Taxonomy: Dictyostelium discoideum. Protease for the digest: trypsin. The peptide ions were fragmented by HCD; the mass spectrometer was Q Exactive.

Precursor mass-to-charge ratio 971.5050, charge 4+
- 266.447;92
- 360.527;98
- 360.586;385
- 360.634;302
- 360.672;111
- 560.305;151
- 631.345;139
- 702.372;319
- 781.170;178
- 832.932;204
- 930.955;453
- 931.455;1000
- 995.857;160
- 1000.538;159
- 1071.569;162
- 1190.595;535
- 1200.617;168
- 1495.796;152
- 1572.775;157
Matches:
1. KDLLQLQAQSAAVESTGQATAEAQATAEAANIAAEANVK (confidence 0.60)
Measured neutral mass: 3881.991 Da
Fragment matches: y5 at 560.305 | y6 at 631.345 | y7 at 702.372 | y10 at 1000.538 | y11 at 1071.569 | y12 at 1200.617 | b14 at 1495.796